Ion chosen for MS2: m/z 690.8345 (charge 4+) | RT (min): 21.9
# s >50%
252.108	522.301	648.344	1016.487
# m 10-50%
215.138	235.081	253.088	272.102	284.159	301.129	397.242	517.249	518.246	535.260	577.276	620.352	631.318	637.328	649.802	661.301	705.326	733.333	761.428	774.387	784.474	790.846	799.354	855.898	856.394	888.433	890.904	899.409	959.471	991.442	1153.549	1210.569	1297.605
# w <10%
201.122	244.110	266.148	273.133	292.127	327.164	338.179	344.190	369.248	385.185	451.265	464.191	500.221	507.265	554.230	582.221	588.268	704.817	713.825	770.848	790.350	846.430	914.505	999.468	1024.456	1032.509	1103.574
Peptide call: NHPSVIIW(+15.99)SLGNESGHGANHDALYR (0.90)
PTMs: oxidation on W8
Formula: C120H178N38O38
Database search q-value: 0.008
Neutral mass: 2759.309 Da
Residues the ladder does not order: N1-H2, P3-V5, Y24-R25
Identified fragments:
- 201.122: SL internal
- 235.081: b2-NH3
- 252.108: b2
- 266.148: PSV-H2O internal
- 284.159: PSV internal
- 338.179: y2
- 385.185: y10^3
- 397.242: PSVI internal
- 451.265: y3
- 507.265: a5
- 517.249: b5-H2O
- 522.301: y4
- 535.260: b5
- 577.276: y10^2
- 620.352: a6
- 631.318: b6-NH3
- 637.328: y5
- 648.344: b6
- 704.817: y13-H2O^2
- 713.825: y13^2
- 761.428: b7
- 770.848: y14^2
- 774.387: y6
- 790.350: y15-H2O^2
- 790.846: y15-NH3^2
- 799.354: y15^2
- 855.898: y16^2
- 856.394: y16^2 M+1
- 888.433: y7
- 890.904: y17-NH3^2
- 899.409: y17^2
- 959.471: y8
- 991.442: y18-H2O^2
- 999.468: y9-NH3
- 1016.487: y9
- 1153.549: y10
- 1210.569: y11
- 1297.605: y12

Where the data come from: The protein sample was treated with trypsin for digestion. MS2 fragmentation method: HCD.